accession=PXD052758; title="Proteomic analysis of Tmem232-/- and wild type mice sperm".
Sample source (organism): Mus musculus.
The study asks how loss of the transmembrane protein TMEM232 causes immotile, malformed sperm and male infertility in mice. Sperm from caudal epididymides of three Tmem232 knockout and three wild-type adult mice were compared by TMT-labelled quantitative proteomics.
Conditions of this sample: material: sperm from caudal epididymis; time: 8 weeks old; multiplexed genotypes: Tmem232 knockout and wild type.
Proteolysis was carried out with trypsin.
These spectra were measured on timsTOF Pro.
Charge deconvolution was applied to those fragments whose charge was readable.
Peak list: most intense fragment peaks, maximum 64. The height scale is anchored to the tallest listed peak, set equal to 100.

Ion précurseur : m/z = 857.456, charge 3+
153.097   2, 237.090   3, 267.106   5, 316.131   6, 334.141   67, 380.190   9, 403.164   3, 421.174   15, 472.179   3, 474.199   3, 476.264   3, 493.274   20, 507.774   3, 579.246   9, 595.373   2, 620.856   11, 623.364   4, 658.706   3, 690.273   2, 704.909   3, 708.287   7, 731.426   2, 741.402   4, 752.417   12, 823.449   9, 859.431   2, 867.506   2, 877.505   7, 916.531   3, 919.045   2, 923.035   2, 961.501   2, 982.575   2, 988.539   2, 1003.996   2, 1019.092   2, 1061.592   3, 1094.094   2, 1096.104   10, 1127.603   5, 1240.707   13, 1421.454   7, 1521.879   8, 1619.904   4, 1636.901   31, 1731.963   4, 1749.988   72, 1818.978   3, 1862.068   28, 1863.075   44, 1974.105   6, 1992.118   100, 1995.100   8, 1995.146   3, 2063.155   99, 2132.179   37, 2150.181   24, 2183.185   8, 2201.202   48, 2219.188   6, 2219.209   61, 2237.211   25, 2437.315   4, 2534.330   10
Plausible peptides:
#1 EHILPSLSHLLPALDLLEASSPMS (confidence 99%)
Mods: none
Chemical formula: C115H188N28O36S
Bond coverage: 16 of 23
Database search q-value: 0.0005
From protein: Haloacid dehalogenase-like hydrolase domain-containing protein 3 (Hdhd3, Q9CYW4)
Location: 228-251
Measured neutral mass: 2569.346 Da
Order not fixed by the main ion series: E1-H2, P5-H9, P12-A13, M23-S24
Ions assigned:
| m/z | ion |
|---|---|
| 237.090 | y2 |
| 267.106 | b2 |
| 316.131 | y3-H2O |
| 334.141 | y3 |
| 380.190 | b3 |
| 403.164 | y4-H2O |
| 421.174 | y4 |
| 493.274 | b4 |
| 507.774 | b9^2+ |
| 579.246 | y6 |
| 620.856 | b11^2+ |
| 690.273 | y7-H2O |
| 704.909 | b13^2+ |
| 708.287 | y7 |
| 923.035 | b17-H2O^2+ |
| 1127.603 | b10 |
| 1240.707 | b11 |
| 1521.879 | b14 |
| 1636.901 | b15 |
| 1731.963 | b16-H2O |
| 1749.988 | b16 |
| 1863.075 | b17 |
| 1974.105 | b18-H2O |
| 1992.118 | b18 |
| 2063.155 | b19 |
| 2132.179 | b20-H2O |
| 2150.181 | b20 |
| 2219.209 | b21-H2O |
| 2237.211 | b21 |